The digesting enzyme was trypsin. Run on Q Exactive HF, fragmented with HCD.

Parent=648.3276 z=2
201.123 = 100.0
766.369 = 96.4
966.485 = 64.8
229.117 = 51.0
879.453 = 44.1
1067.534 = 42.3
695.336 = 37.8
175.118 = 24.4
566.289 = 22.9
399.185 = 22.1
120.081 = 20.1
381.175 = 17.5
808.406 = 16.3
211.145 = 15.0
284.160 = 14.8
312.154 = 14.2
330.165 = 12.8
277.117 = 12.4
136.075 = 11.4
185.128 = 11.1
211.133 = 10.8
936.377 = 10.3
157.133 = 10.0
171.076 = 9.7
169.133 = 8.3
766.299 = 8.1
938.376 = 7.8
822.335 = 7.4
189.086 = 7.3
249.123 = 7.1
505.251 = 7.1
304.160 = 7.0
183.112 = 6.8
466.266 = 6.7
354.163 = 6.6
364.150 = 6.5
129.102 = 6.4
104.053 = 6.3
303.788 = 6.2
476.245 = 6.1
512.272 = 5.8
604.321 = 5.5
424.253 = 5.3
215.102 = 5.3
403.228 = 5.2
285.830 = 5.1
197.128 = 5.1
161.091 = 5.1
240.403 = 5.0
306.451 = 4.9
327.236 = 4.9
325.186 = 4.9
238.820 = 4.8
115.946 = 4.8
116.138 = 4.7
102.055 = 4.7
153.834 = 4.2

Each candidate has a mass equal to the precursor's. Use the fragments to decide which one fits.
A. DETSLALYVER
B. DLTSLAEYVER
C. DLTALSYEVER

DLTSLAEYVER, candidate B.

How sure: secure, 99%
Fragment ions: 102.055 imm(E) | 136.075 imm(Y) | 157.133 int LA-CO | 161.091 int TS-CO | 171.076 int TS-H2O | 175.118 y(1) | 185.128 int LA | 189.086 int TS | 201.123 a(2) | 229.117 b(2) | 304.160 y(2) | 312.154 b(3)-H2O | 330.165 b(3) | 364.150 int AEY | 399.185 b(4)-H2O | 403.228 y(3) | 512.272 b(5)-H2O | 566.289 y(4) | 695.336 y(5) | 766.369 y(6) | 879.453 y(7) | 966.485 y(8) | 1067.534 y(9)